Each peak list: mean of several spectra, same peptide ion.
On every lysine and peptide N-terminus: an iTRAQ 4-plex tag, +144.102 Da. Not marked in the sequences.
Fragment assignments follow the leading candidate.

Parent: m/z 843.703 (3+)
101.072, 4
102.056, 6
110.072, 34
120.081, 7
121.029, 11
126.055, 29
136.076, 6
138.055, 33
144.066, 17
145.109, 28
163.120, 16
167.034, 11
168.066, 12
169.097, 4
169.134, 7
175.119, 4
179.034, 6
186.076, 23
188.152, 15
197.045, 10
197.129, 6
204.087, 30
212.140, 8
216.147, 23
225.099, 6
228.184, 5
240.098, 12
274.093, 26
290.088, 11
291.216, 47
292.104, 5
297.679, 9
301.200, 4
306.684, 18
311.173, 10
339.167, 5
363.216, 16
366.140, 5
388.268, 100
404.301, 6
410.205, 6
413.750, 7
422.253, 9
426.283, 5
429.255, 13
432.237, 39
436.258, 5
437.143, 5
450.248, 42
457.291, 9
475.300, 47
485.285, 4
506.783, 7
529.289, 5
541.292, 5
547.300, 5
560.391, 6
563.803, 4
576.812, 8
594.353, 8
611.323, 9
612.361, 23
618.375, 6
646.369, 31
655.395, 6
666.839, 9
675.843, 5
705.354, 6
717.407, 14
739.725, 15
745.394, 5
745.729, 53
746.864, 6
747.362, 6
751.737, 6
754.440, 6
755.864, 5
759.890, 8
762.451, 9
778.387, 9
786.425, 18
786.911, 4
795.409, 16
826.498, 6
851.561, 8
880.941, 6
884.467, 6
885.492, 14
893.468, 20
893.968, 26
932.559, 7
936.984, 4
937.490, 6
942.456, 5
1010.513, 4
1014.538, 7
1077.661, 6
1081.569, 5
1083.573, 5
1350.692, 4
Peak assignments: imm(E) 102.056, imm(H) 110.072, imm(F) 120.081, whole tag 145.109, int. PV-CO 169.134, a1+ 188.152, int. PV 197.129, b1+ 216.147, int. HS 225.099, y1+ 291.216, y4-H2O++ 297.679, y4++ 306.684, b2+ 363.216, y2+ 388.268, y6++ 413.750, a3+ 422.253, b3-H2O+ 432.237, b3+ 450.248, y3-H2O+ 457.291, y3+ 475.300, y8++ 506.783, b4-H2O+ 529.289, y9-H3PO4++ 541.292, b4+ 547.300, y10-H3PO4++ 576.812, y4-H2O+ 594.353, y4+ 612.361, a5+ 618.375, b5+ 646.369, b6+ 717.407, b7-H3PO4+ 786.425, y6+ 826.498, b8-H3PO4+ 885.492, b9-H3PO4+ 1014.538, y9-H3PO4+ 1081.569
Candidate: AFSPVAS(ph)VES(ph)AS(ph)GETLHSPK
Probability correct: 0.98
Not ruled out: nothing close
PTMs: phosphorylation on S7, phosphorylation on S10 and phosphorylation on S12; Calculated monoisotopic mass: 2528.0882 Da; Intensity explained: 49%; Source protein: Alpha-2-HS-glycoprotein (Ahsg, P29699); Location: 303-322; Residues whose order the peaks leave open: S7-S12, G13-E14, T15-L16

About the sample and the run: This sample is of Mus musculus origin. The data were collected using HCD fragmentation.